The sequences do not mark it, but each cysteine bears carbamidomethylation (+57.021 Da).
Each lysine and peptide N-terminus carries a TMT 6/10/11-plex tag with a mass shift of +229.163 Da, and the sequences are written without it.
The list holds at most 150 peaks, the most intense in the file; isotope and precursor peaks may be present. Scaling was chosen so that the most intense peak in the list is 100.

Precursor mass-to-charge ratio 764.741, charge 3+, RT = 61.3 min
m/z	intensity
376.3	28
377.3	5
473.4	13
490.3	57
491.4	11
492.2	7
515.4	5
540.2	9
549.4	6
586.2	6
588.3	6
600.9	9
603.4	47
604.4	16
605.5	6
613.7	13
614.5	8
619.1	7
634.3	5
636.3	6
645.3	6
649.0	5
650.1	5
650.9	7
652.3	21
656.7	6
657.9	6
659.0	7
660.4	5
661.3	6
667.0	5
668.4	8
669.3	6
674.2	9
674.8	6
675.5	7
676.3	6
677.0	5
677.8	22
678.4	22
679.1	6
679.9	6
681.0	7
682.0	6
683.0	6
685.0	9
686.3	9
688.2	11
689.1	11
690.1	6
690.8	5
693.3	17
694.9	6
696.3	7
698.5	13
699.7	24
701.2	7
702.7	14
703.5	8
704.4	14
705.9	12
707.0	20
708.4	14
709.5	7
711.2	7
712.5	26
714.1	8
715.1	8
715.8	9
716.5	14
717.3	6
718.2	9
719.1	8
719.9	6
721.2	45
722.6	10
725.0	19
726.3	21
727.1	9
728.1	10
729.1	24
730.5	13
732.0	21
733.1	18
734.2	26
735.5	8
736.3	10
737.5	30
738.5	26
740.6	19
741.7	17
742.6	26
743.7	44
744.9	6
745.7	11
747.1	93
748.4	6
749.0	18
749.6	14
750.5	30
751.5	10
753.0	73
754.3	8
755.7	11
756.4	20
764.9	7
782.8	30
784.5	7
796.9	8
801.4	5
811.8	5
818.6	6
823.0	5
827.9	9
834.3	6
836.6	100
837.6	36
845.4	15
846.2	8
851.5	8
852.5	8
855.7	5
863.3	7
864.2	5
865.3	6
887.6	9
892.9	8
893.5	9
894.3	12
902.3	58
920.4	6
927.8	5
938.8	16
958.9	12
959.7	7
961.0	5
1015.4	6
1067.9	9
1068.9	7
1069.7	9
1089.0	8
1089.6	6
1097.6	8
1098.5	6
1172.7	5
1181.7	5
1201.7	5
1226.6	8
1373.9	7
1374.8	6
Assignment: GTLSSSTSFEQSTFLNK
Estimated probability: 90%
Not ruled out: nothing close
Mods: only the fixed ones
Elemental formula: C95[13C]8H164N22[15N]2O34
Calculated monoisotopic mass: 2291.2051 Da
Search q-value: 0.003
Assignments:
| m/z | ion |
|---|---|
| 376.3 | y1 +K |
| 490.3 | y2 +N |
| 603.4 | y3 +L |
| 750.5 | y4 +F |
| 851.5 | y5 +T |
| 715.8 | y10^2 |
| 588.3 | b4 |
| 863.3 | b7 +SST |
| 1097.6 | b9 +SF |
| 1226.6 | b10 +E |
| 613.7 | b10^2 |
| 677.8 | b11^2 +Q |
| 721.2 | b12^2 +S |
| 902.3 | b15^2 +TFL |
| 958.9 | b16^2 +N |
| 836.6 | b14-18^2 |
| 473.4 | a3 or y2-17 |
| 845.4 | b14^2 or b7-18 |
| 377.3 | y1 iso1 |
| 491.4 | y2 iso1 |
| 604.4 | y3 iso1 |
| 751.5 | y4 iso1 |
| 1098.5 | b9 iso1 |

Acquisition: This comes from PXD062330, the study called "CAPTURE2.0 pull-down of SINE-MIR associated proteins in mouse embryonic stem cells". In terms of species, the sample is from Mus musculus. Sample details: strain: embryonic stem cells; material: cells; extract: CAPTURE2.0 biotin pull-down (biotinylated dCas9 with MIR-targeting sgRNAs). Proteins were cut into peptides with trypsin. For these measurements the instrument was Orbitrap Eclipse and fragmentation was done by CID. Low-resolution MS/MS; allow 0.5 m/z on fragment masses.